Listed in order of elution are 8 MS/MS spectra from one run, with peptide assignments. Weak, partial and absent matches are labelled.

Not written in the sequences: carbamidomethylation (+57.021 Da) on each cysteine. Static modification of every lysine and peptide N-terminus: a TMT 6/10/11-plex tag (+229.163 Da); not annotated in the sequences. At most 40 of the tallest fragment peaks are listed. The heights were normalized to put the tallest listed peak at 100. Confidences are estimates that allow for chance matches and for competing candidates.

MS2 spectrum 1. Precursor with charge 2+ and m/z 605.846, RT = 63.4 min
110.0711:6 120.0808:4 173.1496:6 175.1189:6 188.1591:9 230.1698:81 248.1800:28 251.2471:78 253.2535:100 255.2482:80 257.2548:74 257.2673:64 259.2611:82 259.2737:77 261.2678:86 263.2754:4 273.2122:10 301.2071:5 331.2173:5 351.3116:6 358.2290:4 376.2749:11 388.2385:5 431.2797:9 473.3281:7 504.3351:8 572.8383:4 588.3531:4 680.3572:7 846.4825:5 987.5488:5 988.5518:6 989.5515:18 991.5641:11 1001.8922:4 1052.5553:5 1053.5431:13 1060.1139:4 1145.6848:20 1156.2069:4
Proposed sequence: no confident match

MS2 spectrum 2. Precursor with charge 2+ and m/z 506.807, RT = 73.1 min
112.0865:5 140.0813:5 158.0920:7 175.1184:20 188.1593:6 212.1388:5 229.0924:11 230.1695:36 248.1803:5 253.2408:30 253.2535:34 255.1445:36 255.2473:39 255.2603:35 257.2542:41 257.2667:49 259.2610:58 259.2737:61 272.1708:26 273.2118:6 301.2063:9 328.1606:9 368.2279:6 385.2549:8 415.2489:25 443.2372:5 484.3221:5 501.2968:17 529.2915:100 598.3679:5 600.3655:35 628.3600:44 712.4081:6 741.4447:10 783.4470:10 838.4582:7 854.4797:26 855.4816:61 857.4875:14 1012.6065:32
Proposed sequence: ANNVLPR [0.95]
PTMs: only the fixed ones
Theoretical neutral mass: 1011.6028 Da
Explained intensity: 47%
Assignments: 112.09 [R-NH3 immonium], 158.09 [y1-NH3], 175.12 [y1], 230.17 [tag ion], 255.14 [y2-NH3], 272.17 [y2], 273.21 [a1], 301.21 [b1], 328.16 [int(NNV)], 368.23 [y3-NH3], 385.25 [y3], 415.25 [b2], 484.32 [y4], 501.30 [a3], 529.29 [b3], 598.37 [y5], 600.37 [a4], 628.36 [b4], 712.41 [y6], 741.44 [b5], 1012.61 [precursor]

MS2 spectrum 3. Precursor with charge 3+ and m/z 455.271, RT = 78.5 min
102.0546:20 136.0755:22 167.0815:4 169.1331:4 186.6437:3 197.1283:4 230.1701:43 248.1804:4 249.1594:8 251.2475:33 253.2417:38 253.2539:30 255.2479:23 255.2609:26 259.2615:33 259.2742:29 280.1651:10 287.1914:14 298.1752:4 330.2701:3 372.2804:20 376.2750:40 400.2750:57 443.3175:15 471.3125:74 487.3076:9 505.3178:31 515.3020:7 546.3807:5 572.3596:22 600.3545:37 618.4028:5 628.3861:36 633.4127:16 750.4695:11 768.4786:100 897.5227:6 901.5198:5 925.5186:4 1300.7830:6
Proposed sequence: GIAQM(+15.99)IEK [0.90]
PTMs: oxidation on M5
Theoretical neutral mass: 1362.7947 Da
Explained intensity: 38%
Assignments: 102.05 [E immonium], 230.17 [tag ion], 287.19 [b1], 372.28 [a2], 376.28 [y1], 400.28 [b2], 443.32 [a3], 471.31 [b3], 487.31 [y2-H2O], 505.32 [y2], 618.40 [y3]

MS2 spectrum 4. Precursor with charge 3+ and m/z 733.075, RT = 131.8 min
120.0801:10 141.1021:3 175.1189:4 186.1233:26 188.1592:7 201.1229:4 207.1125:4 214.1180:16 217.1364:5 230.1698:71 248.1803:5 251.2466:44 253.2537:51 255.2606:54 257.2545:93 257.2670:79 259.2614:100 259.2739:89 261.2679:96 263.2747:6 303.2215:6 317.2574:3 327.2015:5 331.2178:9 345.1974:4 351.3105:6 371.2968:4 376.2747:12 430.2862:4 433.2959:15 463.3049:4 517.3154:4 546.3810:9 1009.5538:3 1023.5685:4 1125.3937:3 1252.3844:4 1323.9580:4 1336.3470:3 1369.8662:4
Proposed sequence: no peptide assigned

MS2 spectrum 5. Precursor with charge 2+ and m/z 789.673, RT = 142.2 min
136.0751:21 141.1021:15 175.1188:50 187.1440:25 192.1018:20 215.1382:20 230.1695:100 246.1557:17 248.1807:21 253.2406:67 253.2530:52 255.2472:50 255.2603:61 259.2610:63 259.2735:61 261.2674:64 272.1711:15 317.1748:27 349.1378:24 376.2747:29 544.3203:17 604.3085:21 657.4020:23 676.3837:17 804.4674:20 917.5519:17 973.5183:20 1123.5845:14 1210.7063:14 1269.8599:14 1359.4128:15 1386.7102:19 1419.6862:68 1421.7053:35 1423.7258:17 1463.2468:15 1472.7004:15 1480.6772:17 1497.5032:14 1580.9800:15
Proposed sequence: not identified

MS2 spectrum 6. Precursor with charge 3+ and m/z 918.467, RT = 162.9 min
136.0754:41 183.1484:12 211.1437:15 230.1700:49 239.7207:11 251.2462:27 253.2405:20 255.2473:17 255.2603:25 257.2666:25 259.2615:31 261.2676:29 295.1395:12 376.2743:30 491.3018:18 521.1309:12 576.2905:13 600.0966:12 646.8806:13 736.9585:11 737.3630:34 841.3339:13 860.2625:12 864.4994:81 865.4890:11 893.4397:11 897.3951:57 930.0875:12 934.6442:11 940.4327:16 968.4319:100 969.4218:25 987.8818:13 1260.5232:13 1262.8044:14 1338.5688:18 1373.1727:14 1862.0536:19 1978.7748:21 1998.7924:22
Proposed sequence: YQTDCAPNTGYYLIPLYDK [0.90]
PTMs: only the fixed ones
Theoretical neutral mass: 2752.3824 Da
Explained intensity: 45%
Assignments: 136.08 [Y immonium], 230.17 [tag ion], 376.27 [y1], 491.30 [y2], 737.36 [b4], 864.50 [y5], 897.40 [b5], 940.43 [a6], 968.43 [b6]

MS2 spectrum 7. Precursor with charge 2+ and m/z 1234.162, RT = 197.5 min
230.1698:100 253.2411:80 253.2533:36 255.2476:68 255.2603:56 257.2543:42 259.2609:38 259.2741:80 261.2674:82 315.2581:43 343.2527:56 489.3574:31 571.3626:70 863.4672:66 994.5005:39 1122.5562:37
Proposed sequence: LIDYEMQLLDAAM(+15.99)PELK [0.90]
PTMs: oxidation on M13
Theoretical neutral mass: 2466.3156 Da
Explained intensity: 48%
Assignments: 230.17 [tag ion], 315.26 [a1], 343.25 [b1], 489.36 [y2], 571.36 [b3], 863.47 [b5], 994.50 [b6], 1122.56 [b7]

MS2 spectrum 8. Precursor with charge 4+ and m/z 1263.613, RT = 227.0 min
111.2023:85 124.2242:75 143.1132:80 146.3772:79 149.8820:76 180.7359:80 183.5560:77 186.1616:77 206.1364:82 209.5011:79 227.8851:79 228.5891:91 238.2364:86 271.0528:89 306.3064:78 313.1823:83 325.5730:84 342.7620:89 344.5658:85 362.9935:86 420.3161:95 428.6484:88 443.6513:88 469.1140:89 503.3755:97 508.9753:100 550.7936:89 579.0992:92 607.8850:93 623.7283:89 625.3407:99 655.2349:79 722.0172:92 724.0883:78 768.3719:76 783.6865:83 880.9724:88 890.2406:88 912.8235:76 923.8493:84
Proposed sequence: none found

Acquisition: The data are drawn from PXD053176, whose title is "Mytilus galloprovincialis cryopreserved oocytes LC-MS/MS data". Material from Mytilus galloprovincialis was analysed. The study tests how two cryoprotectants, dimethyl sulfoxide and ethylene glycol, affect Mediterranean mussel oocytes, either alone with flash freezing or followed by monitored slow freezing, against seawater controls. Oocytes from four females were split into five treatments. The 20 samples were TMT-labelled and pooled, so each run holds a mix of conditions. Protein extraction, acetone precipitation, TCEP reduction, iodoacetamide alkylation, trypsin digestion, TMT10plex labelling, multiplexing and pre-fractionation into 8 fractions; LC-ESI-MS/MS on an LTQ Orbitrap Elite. Sample conditions: material: oocytes; multiplexed conditions: seawater control, DMSO 1.5 M, ethylene glycol 1.5 M, each cryoprotectant with flash freezing or monitored slow freezing; fraction: 5. Enzymatic digestion was performed using trypsin. The experiment used LTQ Orbitrap Elite as its mass spectrometer.